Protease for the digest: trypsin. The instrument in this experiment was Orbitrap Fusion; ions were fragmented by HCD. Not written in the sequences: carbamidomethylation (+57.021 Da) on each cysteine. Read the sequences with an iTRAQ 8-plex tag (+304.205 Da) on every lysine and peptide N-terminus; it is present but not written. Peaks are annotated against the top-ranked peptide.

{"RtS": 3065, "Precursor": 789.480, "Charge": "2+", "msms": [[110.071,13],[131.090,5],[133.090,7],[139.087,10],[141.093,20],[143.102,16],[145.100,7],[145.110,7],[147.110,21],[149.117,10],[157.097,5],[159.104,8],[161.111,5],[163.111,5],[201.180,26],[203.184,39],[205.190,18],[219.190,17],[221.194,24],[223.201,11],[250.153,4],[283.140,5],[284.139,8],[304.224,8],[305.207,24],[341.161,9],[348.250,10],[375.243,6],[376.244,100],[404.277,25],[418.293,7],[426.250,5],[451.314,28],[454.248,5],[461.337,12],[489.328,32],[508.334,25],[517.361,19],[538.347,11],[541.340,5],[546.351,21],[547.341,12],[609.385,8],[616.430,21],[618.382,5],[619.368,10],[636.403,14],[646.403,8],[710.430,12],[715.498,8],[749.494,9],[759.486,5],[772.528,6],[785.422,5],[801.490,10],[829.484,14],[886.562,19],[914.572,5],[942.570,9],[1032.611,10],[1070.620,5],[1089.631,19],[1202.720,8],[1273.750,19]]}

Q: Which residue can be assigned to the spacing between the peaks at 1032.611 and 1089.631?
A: Gap: 57.020 | Match: glycine (G) | Residue mass: 57.021

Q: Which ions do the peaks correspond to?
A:
mz,ion
451.314,y1 +K
508.334,y2 +G
636.403,y3 +Q
749.494,y4 +I
375.243,y4^2+
1032.611,y6 +PW
1089.631,y7 +G
1202.720,y8 +I
376.244,b1 +A
489.328,b2 +I
546.351,b3 +G
829.484,b5 +PW
942.570,b6 +I
1070.620,b7 +Q
618.382,y3-18
619.368,y3-17
348.250,a1
461.337,a2
801.490,a5
914.572,a6
341.161,GPW internal

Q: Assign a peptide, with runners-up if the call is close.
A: AIGPWIQGK
Conf.: 99%
Alternative assignments: none

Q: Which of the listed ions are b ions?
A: b1, b2, b3, b5, b6 and b7.

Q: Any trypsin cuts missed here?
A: No.